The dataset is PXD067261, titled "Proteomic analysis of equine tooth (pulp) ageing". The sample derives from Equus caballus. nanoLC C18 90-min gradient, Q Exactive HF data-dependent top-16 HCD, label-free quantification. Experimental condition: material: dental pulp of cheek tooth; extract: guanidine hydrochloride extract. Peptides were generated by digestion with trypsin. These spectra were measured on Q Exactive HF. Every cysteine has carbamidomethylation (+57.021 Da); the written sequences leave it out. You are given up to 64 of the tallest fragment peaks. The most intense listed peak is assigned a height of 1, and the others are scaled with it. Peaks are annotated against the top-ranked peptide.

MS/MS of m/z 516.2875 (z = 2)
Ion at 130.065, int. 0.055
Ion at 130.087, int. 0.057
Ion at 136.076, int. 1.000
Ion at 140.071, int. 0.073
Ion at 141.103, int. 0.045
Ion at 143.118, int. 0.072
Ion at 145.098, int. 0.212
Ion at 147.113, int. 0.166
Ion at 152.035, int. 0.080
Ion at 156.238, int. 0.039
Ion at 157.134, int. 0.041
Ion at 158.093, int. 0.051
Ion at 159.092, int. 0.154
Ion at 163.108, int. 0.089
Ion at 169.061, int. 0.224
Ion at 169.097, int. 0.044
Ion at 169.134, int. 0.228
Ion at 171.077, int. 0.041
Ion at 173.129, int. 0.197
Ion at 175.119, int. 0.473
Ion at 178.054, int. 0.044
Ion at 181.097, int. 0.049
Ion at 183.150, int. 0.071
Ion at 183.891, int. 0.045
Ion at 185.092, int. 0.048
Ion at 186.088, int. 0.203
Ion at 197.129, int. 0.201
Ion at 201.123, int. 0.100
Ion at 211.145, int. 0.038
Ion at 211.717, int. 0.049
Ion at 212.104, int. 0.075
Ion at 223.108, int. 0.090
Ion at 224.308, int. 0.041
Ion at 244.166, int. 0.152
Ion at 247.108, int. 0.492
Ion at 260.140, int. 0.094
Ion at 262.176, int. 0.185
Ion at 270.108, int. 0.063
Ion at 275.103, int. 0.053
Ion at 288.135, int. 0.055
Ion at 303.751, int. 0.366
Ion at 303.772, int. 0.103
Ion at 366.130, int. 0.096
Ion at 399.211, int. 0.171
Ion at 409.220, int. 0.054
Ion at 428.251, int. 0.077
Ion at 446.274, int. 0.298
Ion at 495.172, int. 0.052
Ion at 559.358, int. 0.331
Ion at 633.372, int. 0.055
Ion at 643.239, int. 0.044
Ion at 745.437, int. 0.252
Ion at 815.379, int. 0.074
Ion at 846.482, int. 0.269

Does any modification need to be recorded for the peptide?
No modifications to list.

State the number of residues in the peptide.
9 amino acid residues.

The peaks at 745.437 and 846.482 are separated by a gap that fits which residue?
With a residue mass of 101.048, threonine (T) matches the gap of 101.045.

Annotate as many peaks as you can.
y1 +R at 175.119, y4 +SAL at 446.274, y5 +L at 559.358, y6 +W at 745.437, y7 +T at 846.482, b2 +GQ at 186.088, b2-NH3 at 169.061, b3-NH3 at 270.108, a2 at 158.093, imm(W) at 159.092

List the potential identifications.
GQTWLSALR
Confidence in the match: very strong, 99%